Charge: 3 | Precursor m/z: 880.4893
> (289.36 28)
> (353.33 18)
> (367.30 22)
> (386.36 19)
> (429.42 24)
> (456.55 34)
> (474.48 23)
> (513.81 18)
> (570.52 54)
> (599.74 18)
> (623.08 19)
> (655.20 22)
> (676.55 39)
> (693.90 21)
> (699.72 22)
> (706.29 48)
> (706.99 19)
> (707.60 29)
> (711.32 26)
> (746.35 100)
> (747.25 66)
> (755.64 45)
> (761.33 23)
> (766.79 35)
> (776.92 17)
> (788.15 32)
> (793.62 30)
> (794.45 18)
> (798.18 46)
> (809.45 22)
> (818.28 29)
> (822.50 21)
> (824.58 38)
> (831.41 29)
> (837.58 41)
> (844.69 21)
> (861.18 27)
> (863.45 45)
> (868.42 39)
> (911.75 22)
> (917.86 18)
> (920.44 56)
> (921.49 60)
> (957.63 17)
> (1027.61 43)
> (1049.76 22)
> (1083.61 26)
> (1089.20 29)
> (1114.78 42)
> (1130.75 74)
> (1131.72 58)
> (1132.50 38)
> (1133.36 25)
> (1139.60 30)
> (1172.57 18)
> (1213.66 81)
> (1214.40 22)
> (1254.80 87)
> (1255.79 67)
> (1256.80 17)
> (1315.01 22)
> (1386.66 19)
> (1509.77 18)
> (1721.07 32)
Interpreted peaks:
- b2, 386.36
- b8^2+, 513.81
- y6, 655.20
- b13-18^2+, 746.35
- b13^2+, 755.64
- b7, 911.75
- y9, 920.44
- b17^2+, 957.63
- b19^2+, 1049.76
- y11, 1130.75
- y11 isotope, 1131.72
- b9, 1139.60
- b22^2+, 1213.66
- b10, 1254.80
- b10 isotope, 1255.79
- b13, 1509.77
Best match: (tmt)-GVDPSLLDLDPSAPLPPALQAQPV
How sure: 90%
Monoisotopic mass: 2638.4421 Da
Cleavages seen: 11 of 23
Protein match: Uncharacterized protein (PAPYR_671, A0ABQ8UVR6)
Location: 113-136
Species: Paratrimastix pyriformis
Precursor neutral mass: 2638.446 Da
Cleavage: one end was not made by the enzyme
Residues the ladder does not order: G1-V2, D3-L7, P11-A13, P14-L15, Q20-Q22, P23-V24

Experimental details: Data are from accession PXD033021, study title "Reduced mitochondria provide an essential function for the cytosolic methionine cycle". This sample is of Paratrimastix pyriformis origin. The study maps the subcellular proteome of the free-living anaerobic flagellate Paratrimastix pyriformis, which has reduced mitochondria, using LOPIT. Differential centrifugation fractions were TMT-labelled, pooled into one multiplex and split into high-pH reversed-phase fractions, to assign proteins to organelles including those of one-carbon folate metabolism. Sample details: material: cells; tmt channels: differential centrifugation subcellular fractions (LOPIT). Enzyme: trypsin. Fragmentation: CID; instrument: Orbitrap Fusion. Fragment tolerance: 0.5 m/z.